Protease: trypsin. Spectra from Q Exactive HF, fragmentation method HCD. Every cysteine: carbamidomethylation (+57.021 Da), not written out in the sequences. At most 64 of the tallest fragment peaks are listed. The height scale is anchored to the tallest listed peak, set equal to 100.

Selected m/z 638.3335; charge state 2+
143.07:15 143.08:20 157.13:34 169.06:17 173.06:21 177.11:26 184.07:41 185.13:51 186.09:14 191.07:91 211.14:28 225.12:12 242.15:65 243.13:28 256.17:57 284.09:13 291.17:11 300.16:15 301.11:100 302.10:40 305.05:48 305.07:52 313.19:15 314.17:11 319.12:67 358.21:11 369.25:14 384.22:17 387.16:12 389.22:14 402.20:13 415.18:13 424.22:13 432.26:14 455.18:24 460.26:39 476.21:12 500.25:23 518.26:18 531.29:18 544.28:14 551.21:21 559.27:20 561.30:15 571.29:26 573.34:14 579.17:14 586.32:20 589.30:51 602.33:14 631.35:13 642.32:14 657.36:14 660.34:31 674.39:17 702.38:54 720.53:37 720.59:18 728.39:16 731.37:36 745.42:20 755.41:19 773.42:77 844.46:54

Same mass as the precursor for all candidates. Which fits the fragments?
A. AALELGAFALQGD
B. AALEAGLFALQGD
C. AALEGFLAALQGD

Option C: AALEGFLAALQGD.

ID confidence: 0.99
Marked peaks: b2 at 143.08, y2-H2O at 173.06, y2 at 191.07, b3 at 256.17, int LEG at 300.16, y3-H2O at 301.11, y3-NH3 at 302.10, int ALQ at 313.19, int ALE at 314.17, y3 at 319.12, int LAAL at 369.25, int AALQ at 384.22, int GFLA at 389.22, y4-NH3 at 415.18, b5-H2O at 424.22, a6 at 561.30, b6-H2O at 571.29, b6 at 589.30, a7 at 674.39, b7 at 702.38, a8 at 745.42, b8-H2O at 755.41, b8 at 773.42, b9 at 844.46